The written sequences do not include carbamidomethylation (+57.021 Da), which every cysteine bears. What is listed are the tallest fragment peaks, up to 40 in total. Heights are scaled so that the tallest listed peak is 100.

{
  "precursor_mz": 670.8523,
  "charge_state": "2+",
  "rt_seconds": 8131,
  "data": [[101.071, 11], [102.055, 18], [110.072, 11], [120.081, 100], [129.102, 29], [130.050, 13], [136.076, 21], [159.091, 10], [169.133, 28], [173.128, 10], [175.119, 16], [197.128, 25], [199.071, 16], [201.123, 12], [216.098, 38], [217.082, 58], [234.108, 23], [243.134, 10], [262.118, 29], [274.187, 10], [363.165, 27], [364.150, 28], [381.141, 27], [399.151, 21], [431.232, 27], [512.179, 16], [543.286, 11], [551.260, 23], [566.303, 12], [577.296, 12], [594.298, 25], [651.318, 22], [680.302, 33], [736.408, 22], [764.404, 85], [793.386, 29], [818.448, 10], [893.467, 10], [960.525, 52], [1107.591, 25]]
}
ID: GGQTHLGLPVFNT
Probability: 99%
Runners-up: none
Formula: C60H93N17O18 | Precursor mass error: +1.2 ppm | Intensity explained: 68% | Protein match: Succinate--CoA ligase [ADP/GDP-forming] subunit alpha, mitochondrial (SUCLG1, P53597) | Protein positions: 91-103 | Species: Homo sapiens | Precursor neutral mass: 1339.690 Da | Cleavage: one end was not made by the enzyme | Order taken from the database: G1-L6, N12-T13
Fragment assignments: 101.07 immonium Q, 102.06 y1-H2O, 110.07 immonium H, 120.08 immonium F, 169.13 int PV-CO, 197.13 int PV, 216.10 y2-H2O, 217.08 y2-NH3, 234.11 y2, 262.12 int FN, 363.17 y3-H2O, 364.15 y3-NH3, 431.23 b9^2, 566.30 a6, 577.30 y5, 594.30 b6, 651.32 b7, 736.41 a8, 764.40 b8, 960.53 b10, 1107.59 b11

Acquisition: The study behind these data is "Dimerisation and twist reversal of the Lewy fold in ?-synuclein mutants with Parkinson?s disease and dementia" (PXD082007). organism=Homo sapiens. Conditions of this sample: material: brain; extract: sarkosyl-insoluble fraction; clinical group: Parkinson's disease; method: label-free LC-MS/MS, Q Exactive Plus. Digestion was done with trypsin. Frag. method: HCD.